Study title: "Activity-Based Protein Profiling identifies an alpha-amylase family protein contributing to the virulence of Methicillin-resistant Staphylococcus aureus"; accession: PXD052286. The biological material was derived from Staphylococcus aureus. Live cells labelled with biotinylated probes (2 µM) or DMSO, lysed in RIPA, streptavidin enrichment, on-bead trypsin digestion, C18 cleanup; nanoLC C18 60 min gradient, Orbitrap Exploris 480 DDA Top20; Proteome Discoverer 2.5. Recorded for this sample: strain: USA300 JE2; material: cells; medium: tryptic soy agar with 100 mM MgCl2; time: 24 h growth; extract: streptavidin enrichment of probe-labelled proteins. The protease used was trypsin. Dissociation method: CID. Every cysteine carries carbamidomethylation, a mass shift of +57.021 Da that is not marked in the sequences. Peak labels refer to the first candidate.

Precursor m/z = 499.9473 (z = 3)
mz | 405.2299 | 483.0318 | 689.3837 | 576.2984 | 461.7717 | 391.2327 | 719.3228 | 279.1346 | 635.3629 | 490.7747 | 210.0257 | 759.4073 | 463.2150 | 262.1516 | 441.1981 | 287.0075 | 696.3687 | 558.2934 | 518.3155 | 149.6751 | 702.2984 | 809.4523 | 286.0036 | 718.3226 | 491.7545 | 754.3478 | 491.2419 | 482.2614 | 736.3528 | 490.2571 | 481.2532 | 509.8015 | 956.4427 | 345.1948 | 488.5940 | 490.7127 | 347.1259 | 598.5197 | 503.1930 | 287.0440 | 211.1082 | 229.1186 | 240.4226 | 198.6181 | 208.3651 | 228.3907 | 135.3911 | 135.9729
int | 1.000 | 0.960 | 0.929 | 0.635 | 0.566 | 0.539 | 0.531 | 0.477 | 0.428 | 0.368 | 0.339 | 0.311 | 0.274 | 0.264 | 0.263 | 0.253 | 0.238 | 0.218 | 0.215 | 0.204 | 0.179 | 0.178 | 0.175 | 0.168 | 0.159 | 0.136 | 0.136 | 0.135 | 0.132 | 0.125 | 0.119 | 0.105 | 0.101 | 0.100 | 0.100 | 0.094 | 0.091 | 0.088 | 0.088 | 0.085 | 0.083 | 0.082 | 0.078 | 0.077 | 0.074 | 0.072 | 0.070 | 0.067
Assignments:
y4 463.2150
y5 576.2984
y6 689.3837
y6++ 345.1948
y11++ 635.3629
b2 229.1186
b6 696.3687
b7 809.4523
b7++ 405.2299
b8++ 461.7717
b9++ 518.3155
y5-H2O 558.2934
b2-H2O 211.1082
b9-NH3++ 509.8015
Call: DIKPQNILIDSNK
Confidence: fairly high
Other contenders: -
PTMs: none; Explained intensity: 42%